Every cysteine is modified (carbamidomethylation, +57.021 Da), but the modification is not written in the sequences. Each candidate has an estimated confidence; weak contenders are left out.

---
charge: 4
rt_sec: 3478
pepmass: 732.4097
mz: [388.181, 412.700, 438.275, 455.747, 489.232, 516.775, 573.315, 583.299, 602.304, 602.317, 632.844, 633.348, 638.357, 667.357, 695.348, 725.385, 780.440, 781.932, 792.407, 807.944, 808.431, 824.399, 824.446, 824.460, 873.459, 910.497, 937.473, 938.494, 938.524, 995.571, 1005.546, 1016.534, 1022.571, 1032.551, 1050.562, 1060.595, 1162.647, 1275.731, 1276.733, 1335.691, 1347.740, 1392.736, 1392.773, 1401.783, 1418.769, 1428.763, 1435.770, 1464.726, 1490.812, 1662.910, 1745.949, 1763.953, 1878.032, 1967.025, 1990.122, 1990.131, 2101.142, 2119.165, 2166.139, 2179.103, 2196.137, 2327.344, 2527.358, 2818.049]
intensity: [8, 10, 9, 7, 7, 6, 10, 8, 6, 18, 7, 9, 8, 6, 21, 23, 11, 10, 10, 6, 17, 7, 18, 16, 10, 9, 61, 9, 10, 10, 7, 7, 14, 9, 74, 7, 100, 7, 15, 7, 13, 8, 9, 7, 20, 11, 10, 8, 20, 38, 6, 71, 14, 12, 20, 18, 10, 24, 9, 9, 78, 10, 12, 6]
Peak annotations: y(3) = 438.275 | y(6) = 725.385 | y(7) = 824.446 | y(10) = 1162.647 | y(11) = 1275.731 | y(13) = 1490.812 | y(15) = 1662.910 | y(16) = 1763.953 | y(18) = 1990.122 | y(18)(2+) = 995.571 | y(19) = 2119.165 | b(6) = 695.348 | b(7) = 808.431 | b(8) = 937.473 | b(9) = 1050.562 | b(11)(2+) = 632.844 | y(16)-H2O = 1745.949 | y(19)-H2O = 2101.142 | b(9)-H2O = 1032.551 | b(9)-H2O(2+) = 516.775 | b(10)-H2O(2+) = 573.315 | b(12)-H2O = 1347.740 | b(13)-H2O = 1418.769 | a(6) = 667.357 | a(7) = 780.440 | int TASQ = 388.181 | b(11)(2+) 13C = 633.348
Proposed peptide: HKENSVIEIITTASQIPQIVGTEYKK
Reliability: high, 90%
PTMs: none | Theoretical neutral mass: 2925.5811 Da | Precursor mass error: +9.7 ppm | Explained intensity: 60% | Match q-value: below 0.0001 | Protein's organism: Chryseobacterium nematophagum

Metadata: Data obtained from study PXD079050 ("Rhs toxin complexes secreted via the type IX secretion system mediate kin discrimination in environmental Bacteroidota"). Organism(s): Chryseobacterium nematophagum. Digestion was done with trypsin. Recorded on timsTOF HT.